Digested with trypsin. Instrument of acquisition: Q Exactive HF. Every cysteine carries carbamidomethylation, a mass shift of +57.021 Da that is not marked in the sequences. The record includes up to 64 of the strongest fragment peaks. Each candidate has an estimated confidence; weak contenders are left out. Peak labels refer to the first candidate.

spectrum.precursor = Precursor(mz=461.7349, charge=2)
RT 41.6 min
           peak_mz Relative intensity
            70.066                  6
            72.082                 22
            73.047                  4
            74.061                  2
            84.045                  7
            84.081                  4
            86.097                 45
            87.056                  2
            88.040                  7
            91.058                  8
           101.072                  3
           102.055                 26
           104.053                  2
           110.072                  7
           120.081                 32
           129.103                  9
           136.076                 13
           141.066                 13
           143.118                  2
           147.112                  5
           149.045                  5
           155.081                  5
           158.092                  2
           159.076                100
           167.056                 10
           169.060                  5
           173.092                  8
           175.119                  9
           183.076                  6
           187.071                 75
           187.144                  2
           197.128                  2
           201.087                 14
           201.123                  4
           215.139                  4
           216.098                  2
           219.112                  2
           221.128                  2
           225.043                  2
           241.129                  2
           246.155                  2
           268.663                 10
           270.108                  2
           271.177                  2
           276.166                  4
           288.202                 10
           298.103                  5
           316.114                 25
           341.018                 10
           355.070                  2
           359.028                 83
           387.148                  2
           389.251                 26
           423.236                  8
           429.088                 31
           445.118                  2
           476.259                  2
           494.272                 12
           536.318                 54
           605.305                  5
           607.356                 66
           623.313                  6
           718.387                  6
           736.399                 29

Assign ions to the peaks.
imm(T) = 74.061 | imm(E-H2O) = 84.045 | imm(L/I) = 86.097 | a1 = 88.040 | imm(E) = 102.055 | imm(F) = 120.081 | a2 = 159.076 | b2-H2O = 169.060 | internal AE-CO = 173.092 | internal AE-H2O = 183.076 | b2 = 187.071 | internal AE = 201.087 | internal AF = 219.112 | y4 2+ = 268.663 | y2-NH3 = 271.177 | y2 = 288.202 | b3-H2O = 298.103 | b3 = 316.114 | b4 = 387.148 | y3 = 389.251 | internal AFTR = 476.259 | y4 = 536.318 | y5 = 607.356 | y6-H2O = 718.387 | y6 = 736.399

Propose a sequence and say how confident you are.
DAEAFTRI
Assignment confidence: very strong
Next best: none in contention

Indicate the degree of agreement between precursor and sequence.
Error in ppm: -0.4 (calculated m/z 461.7351).